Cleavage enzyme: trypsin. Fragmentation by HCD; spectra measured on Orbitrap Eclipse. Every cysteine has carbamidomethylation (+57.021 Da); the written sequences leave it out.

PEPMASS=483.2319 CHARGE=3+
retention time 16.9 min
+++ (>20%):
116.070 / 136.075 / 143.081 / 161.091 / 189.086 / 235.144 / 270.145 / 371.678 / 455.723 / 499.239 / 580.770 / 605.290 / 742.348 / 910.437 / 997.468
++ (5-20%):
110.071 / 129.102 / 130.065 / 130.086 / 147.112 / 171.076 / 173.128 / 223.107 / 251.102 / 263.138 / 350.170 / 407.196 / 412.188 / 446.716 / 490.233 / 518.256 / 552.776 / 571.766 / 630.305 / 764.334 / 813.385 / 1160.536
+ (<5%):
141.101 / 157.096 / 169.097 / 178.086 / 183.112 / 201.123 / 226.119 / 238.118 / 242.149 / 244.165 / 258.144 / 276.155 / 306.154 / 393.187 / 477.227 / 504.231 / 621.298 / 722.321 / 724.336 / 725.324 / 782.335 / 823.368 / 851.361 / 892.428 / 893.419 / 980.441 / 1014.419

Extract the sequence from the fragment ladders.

With m/z 483.2319 and charge 3+, the precursor has a neutral mass of 1446.674 Da.

The y series is read from the C-terminus and starts from water plus a proton (19.018):
y1 147.112: +128.094 = K
y2 276.155: +129.043 = E
y4 518.256: +242.101 = a gap that fits N + Q (order open)
y5 605.290: +87.034 = S
y6 742.348: +137.058 = H
y7 813.385: +71.037 = A
y8 910.437: +97.052 = P
y9 997.468: +87.031 = S
y10 1160.536: +163.068 = Y
From the last y ion up to MH+: 287.15 = a gap that fits M + R, or T + W (order open)

From these steps alone: <287.15>YSPAHS<242.101>EK.

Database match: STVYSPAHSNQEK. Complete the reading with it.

287.15: STV, 287.148 by calculation
242.101: NQ, 242.102 by calculation
Calculated mass 1446.674 Da; observed 1446.674 Da.

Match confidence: very high, 99%
Annotated peaks:
immonium H	110.071
y(1)-H2O	129.102
y(1)-NH3	130.086
immonium Y	136.075
internal-PA-CO	141.101
y(1)	147.112
a(2)	161.091
internal-PA	169.097
b(2)-H2O	171.076
internal-TV-CO	173.128
internal-TV-H2O	183.112
b(2)	189.086
internal-TV	201.123
internal-YS-CO	223.107
internal-VY-CO	235.144
internal-YS	251.102
y(2)-H2O	258.144
internal-VY	263.138
b(3)-H2O	270.145
y(2)	276.155
internal-PAH	306.154
internal-VYS	350.170
y(6)++	371.678
internal-SPAH	393.187
y(7)++	407.196
y(8)-H2O++	446.716
y(8)++	455.723
parent-H2O+++	477.227
y(9)-H2O++	490.233
y(9)++	499.239
y(4)	518.256
y(10)-H2O++	571.766
y(10)++	580.770
y(5)	605.290
y(11)-H2O++	621.298
y(11)++	630.305
y(6)-H2O	724.336
y(6)-NH3	725.324
y(6)	742.348
y(7)	813.385
y(8)-H2O	892.428
y(8)-NH3	893.419
y(8)	910.437
y(9)-NH3	980.441
y(9)	997.468
y(10)	1160.536